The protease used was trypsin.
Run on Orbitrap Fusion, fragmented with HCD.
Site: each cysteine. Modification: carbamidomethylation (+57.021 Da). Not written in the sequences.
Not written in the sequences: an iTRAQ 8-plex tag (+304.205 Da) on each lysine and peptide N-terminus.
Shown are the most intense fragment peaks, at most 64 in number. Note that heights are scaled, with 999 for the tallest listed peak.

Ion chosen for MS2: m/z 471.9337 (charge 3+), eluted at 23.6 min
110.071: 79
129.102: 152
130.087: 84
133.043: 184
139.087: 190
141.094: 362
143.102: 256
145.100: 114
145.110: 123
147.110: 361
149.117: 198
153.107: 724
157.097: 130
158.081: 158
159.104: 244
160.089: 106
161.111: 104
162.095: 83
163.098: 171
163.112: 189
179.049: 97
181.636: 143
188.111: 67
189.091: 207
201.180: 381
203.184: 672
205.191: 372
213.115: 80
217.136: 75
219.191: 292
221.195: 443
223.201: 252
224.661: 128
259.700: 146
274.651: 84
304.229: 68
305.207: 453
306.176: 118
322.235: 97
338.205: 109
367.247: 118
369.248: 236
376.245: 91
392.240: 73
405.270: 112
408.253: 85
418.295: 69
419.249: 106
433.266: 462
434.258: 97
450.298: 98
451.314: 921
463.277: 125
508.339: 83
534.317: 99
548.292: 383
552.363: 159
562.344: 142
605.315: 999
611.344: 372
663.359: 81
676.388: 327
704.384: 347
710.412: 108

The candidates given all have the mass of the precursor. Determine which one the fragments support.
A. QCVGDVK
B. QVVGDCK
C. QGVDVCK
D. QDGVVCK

Result: D, QDGVVCK. The number of matched b and y ions is 2 for A, 4 for B, 6 for C and 8 for D.

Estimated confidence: very strong, 98%
Peak annotations:
imm C(cam)	133.043
y(2)++	306.176
a(1)	405.270
b(1)	433.266
y(1)	451.314
b(2)	548.292
b(3)	605.315
y(2)	611.344
a(4)	676.388
b(4)	704.384
y(3)	710.412